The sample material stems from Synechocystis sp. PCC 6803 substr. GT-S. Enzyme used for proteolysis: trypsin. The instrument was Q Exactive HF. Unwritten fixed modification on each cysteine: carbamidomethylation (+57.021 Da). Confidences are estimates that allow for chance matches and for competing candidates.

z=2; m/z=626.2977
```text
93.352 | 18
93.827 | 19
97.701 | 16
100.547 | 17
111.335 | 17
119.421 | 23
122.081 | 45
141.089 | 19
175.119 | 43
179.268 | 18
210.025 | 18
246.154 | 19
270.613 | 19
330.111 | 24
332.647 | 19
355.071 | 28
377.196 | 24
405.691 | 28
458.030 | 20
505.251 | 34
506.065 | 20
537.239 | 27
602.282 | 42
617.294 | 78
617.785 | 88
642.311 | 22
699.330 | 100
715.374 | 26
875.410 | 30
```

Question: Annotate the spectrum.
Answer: y1 = 175.119, y2 = 246.154, y3 = 377.196, y7-NH3 2+ = 405.691, y4 = 505.251, parent-H2O 2+ = 617.294, parent-NH3 2+ = 617.785, y5 = 642.311, y6 = 699.330, b8 = 875.410

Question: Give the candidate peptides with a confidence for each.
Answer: [Gln->pyro-Glu]-QLAEQGHQMAR
Assignment confidence: firm, 99%